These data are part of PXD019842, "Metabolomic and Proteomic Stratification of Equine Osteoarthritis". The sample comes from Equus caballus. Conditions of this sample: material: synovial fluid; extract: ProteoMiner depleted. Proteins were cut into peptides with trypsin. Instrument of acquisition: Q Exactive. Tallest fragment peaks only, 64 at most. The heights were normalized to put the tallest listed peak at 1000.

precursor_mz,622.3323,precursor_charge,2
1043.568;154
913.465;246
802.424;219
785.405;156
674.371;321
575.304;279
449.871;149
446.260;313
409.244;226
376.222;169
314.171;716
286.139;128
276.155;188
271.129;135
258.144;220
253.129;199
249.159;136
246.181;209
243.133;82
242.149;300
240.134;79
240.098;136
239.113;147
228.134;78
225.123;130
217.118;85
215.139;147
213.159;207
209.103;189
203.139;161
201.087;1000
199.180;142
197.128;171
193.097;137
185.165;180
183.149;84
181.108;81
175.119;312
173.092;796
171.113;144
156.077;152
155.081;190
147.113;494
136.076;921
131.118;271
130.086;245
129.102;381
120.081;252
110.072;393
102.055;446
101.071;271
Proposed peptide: AELQQVEGLEK
Estimated probability: 0.99
Monoisotopic mass: 1242.6456 Da | Intensity explained: 57% | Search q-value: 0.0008 | Taxon: Equus caballus | Measured neutral mass: 1242.650 Da
What each peak is:
- y1, 147.113
- y2, 276.155
- y4, 446.260
- y5, 575.304
- y6, 674.371
- y7, 802.424
- y9, 1043.568
- b2, 201.087
- b3, 314.171
- y1-H2O, 129.102
- y1-NH3, 130.086
- y2-H2O, 258.144
- y7-NH3, 785.405
- y8-NH3, 913.465
- a2, 173.092
- internal-GL, 171.113
- internal-EL-CO, 215.139
- internal-EL-H2O, 225.123
- internal-QV, 228.134
- internal-LQ, 242.149
- internal-EL, 243.133
- internal-VEG, 286.139
- Q immonium, 101.071
- E immonium, 102.055